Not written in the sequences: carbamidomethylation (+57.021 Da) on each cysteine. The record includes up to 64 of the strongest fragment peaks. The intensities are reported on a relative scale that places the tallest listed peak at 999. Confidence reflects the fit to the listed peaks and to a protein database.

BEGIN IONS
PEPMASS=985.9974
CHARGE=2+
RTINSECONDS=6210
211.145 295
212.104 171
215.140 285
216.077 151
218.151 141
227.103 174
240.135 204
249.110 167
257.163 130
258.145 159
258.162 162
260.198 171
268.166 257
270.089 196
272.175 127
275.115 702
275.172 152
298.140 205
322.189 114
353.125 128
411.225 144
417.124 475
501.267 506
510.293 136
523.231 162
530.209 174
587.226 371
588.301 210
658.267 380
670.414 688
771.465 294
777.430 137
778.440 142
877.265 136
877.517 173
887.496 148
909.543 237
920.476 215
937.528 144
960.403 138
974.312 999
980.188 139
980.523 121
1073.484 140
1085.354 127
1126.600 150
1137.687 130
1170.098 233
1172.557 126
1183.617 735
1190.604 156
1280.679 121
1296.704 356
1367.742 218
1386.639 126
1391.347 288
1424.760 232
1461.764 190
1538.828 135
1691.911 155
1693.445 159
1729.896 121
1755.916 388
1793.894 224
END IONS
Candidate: TILASVDVVIDESFYDGK
Confidence in the match: probable
Other possibilities: none close
Mods: none; Calculated monoisotopic mass: 1969.9884 Da; Share of listed intensity explained: 5%; Taxon: Chlamydomonas reinhardtii; Measured neutral mass: 1969.980 Da
Assigned peaks: 960.403 y8+, 1073.484 y9+, 1172.557 y10+, 1386.639 y12+, 215.140 b2+

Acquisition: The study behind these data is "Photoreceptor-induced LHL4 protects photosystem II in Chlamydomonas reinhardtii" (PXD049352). Material from Chlamydomonas reinhardtii was analysed. Digestion of the proteins employed trypsin. Instrument of acquisition: Orbitrap Exploris 480.